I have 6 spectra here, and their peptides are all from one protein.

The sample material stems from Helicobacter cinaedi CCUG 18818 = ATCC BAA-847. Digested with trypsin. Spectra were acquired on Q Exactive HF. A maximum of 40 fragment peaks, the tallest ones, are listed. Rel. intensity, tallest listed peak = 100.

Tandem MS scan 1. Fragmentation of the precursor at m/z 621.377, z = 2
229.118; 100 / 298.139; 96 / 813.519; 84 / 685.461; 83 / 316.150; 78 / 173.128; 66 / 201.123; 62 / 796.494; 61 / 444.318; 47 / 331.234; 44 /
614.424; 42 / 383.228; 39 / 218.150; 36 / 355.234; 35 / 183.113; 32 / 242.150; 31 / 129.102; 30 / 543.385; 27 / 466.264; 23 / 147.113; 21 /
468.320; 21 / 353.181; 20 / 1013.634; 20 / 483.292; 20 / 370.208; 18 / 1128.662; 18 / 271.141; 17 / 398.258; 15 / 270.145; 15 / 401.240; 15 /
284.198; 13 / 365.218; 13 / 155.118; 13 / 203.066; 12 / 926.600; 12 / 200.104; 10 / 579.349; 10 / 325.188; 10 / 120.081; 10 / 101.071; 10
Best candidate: LDSIQAAVLLAK
Match probability: 99%
Alternative assignments: -
Peak labels: 147.113: y1, 218.150: y2, 331.234: y3, 444.318: y4, 543.385: y5, 614.424: y6, 685.461: y7, 813.519: y8, 926.600: y9, 1013.634: y10, 1128.662: y11, 229.118: b2, 316.150: b3, 129.102: y1-H2O, 796.494: y8-NH3, 298.139: b3-H2O, 201.123: a2, 200.104: int. QA, 203.066: int. DS, 242.150: int. IQ, 271.141: int. QAA, 284.198: int. AVL, 355.234: int. AAVL, 370.208: int. QAAV, 101.071: immonium Q

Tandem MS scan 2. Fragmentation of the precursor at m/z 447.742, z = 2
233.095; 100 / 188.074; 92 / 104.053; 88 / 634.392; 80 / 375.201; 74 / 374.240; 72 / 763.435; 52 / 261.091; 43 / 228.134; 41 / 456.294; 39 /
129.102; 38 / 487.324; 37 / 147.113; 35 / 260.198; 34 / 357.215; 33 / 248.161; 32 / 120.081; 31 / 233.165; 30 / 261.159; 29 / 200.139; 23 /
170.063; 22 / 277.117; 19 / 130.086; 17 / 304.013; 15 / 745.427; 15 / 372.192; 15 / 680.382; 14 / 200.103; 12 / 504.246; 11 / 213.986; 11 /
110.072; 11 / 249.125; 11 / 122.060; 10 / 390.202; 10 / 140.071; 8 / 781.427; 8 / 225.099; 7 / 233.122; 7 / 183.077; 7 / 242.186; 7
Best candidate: MEFINLK
Match probability: 99%
Alternative assignments: -
Peak labels: 147.113: y1, 260.198: y2, 374.240: y3, 487.324: y4, 634.392: y5, 763.435: y6, 261.091: b2, 129.102: y1-H2O, 130.086: y1-NH3, 242.186: y2-H2O, 357.215: y3-NH3, 745.427: y6-H2O, 233.095: a2, 200.139: int. IN-CO, 228.134: int. IN, 233.165: int. FI-CO, 249.125: int. EF-CO, 261.159: int. FI, 277.117: int. EF, 372.192: int. EFI-H2O, 375.201: int. FIN, 390.202: int. EFI, 504.246: int. EFIN, 104.053: immonium M, 120.081: immonium F

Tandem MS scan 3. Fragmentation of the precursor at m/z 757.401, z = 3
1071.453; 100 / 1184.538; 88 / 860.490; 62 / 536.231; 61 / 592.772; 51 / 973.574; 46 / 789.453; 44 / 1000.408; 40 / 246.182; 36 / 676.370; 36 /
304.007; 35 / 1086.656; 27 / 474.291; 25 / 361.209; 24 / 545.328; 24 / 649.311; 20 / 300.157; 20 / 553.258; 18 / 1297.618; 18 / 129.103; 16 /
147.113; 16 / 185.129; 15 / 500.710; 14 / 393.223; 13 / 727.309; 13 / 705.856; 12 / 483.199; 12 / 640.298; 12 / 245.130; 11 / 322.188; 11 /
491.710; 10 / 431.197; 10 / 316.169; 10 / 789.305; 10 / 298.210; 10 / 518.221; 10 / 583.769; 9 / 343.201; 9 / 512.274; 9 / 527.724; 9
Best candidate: HAIAC(+57.02)SSGTDALILALMALDVK
Match probability: 99%
Alternative assignments: -
Peak labels: 147.113: y1, 246.182: y2, 361.209: y3, 474.291: y4, 545.328: y5, 676.370: y6, 789.453: y7, 860.490: y8, 973.574: y9, 1086.656: y10, 322.188: b3, 393.223: b4, 553.258: b5, 1000.408: b10, 500.710: b10++, 1071.453: b11, 536.231: b11++, 1184.538: b12, 592.772: b12++, 1297.618: b13, 649.311: b13++, 705.856: b14++, 129.103: y1-H2O, 343.201: y3-H2O, 491.710: b10-H2O++, 583.769: b12-H2O++, 185.129: int. AI, 245.130: int. LM, 298.210: int. ALI, 300.157: int. DAL, 316.169: int. ALM, 431.197: int. MALD

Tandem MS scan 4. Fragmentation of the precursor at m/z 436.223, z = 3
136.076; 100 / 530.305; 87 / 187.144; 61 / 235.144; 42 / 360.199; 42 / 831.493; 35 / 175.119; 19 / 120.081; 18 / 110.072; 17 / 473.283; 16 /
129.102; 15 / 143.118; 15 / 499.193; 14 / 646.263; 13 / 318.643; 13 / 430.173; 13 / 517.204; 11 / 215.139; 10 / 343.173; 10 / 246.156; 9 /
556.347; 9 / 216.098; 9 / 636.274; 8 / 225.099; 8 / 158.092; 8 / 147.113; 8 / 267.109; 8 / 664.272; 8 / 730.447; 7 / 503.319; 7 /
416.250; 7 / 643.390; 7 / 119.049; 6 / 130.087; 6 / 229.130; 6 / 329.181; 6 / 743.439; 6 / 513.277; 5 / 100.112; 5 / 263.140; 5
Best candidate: YEHSFIGLNAR
Match probability: 99%
Alternative assignments: -
Peak labels: 175.119: y1, 246.156: y2, 360.199: y3, 473.283: y4, 530.305: y5, 643.390: y6, 430.173: b3, 517.204: b4, 664.272: b5, 158.092: y1-NH3, 229.130: y2-NH3, 343.173: y3-NH3, 513.277: y5-NH3, 499.193: b4-H2O, 646.263: b5-H2O, 636.274: a5, 225.099: int. HS, 267.109: int. EH, 110.072: immonium H, 120.081: immonium F, 136.076: immonium Y

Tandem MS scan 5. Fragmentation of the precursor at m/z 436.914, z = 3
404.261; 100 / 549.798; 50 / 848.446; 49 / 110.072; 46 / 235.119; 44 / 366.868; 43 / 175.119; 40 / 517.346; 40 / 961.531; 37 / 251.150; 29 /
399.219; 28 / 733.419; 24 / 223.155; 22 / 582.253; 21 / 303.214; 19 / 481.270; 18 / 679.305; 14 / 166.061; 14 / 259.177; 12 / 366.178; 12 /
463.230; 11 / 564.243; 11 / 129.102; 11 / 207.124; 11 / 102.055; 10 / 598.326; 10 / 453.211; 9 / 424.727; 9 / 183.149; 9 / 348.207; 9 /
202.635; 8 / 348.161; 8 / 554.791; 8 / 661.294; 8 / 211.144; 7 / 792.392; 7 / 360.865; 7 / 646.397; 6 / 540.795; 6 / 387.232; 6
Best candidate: LPHLDSEITKR
Match probability: 99%
Alternative assignments: -
Peak labels: 175.119: y1, 303.214: y2, 404.261: y3, 202.635: y3++, 517.346: y4, 259.177: y4++, 733.419: y6, 848.446: y7, 424.727: y7++, 961.531: y8, 481.270: y8++, 549.798: y9++, 366.868: y9+++, 598.326: y10++, 399.219: y10+++, 211.144: b2, 792.392: b7, 387.232: y3-NH3, 540.795: y9-H2O++, 183.149: a2, 207.124: int. PH-CO, 223.155: int. HL-CO, 235.119: int. PH, 251.150: int. HL, 366.178: int. HLD, 453.211: int. HLDS, 463.230: int. PHLD, 679.305: int. PHLDSE, 102.055: immonium E, 110.072: immonium H

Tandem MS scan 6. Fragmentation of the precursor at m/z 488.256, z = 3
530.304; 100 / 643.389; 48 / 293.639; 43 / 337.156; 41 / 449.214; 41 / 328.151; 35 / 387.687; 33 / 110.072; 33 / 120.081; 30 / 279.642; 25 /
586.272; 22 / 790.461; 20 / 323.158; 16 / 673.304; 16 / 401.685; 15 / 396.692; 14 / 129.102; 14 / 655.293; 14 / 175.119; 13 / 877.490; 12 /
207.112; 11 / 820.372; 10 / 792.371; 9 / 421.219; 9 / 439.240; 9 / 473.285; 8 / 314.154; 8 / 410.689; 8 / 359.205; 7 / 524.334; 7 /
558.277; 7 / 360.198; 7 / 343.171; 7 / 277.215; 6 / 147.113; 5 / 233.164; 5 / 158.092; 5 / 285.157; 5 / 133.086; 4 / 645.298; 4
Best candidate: RYEHSFIGLNAR
Match probability: 99%
Alternative assignments: -
Peak labels: 175.119: y1, 360.198: y3, 473.285: y4, 530.304: y5, 643.389: y6, 790.461: y7, 877.490: y8, 449.214: b3, 586.272: b4, 293.639: b4++, 673.304: b5, 337.156: b5++, 820.372: b6, 410.689: b6++, 158.092: y1-NH3, 343.171: y3-NH3, 655.293: b5-H2O, 328.151: b5-H2O++, 401.685: b6-H2O++, 421.219: a3, 558.277: a4, 285.157: int. GLN, 110.072: immonium H, 120.081: immonium F

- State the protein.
  Aminotransferase (wlaK, A0AAI8MKR7).

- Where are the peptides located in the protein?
  MEFINLK (1-7), HAIACSSGTDALILALMALDVK (51-72), RYEHSFIGLNAR (221-232), YEHSFIGLNAR (222-232), LDSIQAAVLLAK (233-244), LPHLDSEITKR (245-255).

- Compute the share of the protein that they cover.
  64 of its 364 residues (18%).